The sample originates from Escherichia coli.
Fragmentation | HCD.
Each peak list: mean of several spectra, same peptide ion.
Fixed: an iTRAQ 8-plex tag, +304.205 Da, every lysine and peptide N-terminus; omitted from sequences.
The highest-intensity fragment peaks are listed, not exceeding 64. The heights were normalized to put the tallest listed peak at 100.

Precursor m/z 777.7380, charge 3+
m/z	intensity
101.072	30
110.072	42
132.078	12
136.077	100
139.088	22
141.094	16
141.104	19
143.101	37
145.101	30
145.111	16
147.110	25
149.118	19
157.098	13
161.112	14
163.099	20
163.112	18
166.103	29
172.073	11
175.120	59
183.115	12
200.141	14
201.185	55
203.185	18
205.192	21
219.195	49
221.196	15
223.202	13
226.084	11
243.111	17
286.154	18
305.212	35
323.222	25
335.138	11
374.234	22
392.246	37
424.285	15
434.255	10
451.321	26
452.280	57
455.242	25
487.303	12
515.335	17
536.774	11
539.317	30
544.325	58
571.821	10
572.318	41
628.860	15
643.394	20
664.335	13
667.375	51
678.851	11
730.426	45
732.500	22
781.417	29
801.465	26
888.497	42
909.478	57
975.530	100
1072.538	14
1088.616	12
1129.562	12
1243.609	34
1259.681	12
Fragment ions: y1+ +R at 175.12; y4+ +AIQ at 487.30; y5+ +G at 544.33; y6+ +V at 643.39; y7+ +S at 730.43; y8+ +A at 801.47; y9+ +S at 888.50; y10+ +S at 975.53; y11+ +I at 1088.62; y13+ +GN at 1259.68; b1+ +S at 392.25; b2+ +F at 539.32; b3+ +Q at 667.38; b4+ +N at 781.42; b5+ +Q at 909.48; b6+ +Y at 1072.54; b7+ +G at 1129.56; b8+ +N at 1243.61; y2-NH3+ at 286.15; internal-VG at 157.10; internal-GN at 172.07; internal-QN at 243.11; internal-YGN at 335.14; imm. Q at 101.07; imm. Y at 136.08; tag ion at 305.21
Rank 1: SFQNQYGNISSASVGAIQR
ID confidence: high
Lower-ranked matches: n/a
Mods: only the fixed ones | Explained intensity: 51%